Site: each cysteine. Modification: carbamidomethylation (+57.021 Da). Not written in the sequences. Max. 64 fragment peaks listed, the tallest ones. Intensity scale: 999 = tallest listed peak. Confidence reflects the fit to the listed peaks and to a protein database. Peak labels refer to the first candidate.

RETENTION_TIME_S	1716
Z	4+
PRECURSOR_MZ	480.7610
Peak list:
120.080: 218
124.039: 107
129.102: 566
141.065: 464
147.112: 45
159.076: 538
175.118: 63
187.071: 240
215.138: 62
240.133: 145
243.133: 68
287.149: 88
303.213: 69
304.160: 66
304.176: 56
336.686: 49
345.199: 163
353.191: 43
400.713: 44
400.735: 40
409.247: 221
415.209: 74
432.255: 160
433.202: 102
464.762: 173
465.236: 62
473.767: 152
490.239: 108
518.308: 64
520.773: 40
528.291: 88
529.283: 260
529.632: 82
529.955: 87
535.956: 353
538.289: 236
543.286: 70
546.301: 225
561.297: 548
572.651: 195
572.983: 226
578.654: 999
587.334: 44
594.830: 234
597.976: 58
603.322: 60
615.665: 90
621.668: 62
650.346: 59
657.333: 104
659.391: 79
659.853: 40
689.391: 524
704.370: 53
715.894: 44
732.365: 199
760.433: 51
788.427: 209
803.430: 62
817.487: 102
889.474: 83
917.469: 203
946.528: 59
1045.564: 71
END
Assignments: 578.654 [y13³⁺] | 129.102 [y1-H2O] | 561.297 [y4] | 159.076 [a2] | 689.391 [y5] | 529.283 [y8-H2O²⁺] | 187.071 [b2] | 538.289 [y8²⁺] | 594.830 [y9²⁺] | 546.301 [internal-EFRL] | 409.247 [y6²⁺] | 120.080 [F immonium] | 732.365 [b6] | 464.762 [y7-H2O²⁺] | 345.199 [y5²⁺] | 432.255 [y3] | 473.767 [y7²⁺] | 490.239 [b4] | 817.487 [y6] | 529.632 [y12³⁺] | 543.286 [y4-H2O] | 303.213 [y2] | 243.133 [internal-LE] | 621.668 [y14³⁺] | 215.138 [internal-LE-CO] | 603.322 [b5] | 650.346 [y10-H2O²⁺] | 946.528 [y7] | 304.176 [internal-FR] | 704.370 [a6] | 336.686 [y5-NH3²⁺] | 147.112 [y1] | 715.894 [y11²⁺] | 400.735 [y6-NH3²⁺]
Putative IDs:
- GEFRLEIEEKKEERK	0.99
Molecular formula: C83H138N24O28
Error: +1.9 ppm
Matched intensity: 66%
Cleavages seen: 14 of 14
Measured neutral mass: 1919.015 Da
Order not fixed by the main ion series: none

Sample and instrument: organism=Homo sapiens. Experimental condition: clinical group: histologically normal; time: fetal; material: heart; extract: basic reversed-phase peptide fractionation; method: basic reversed-phase fractionation, LTQ Orbitrap Elite; fraction: 29. Digestion enzyme: trypsin. Ions fragmented via HCD.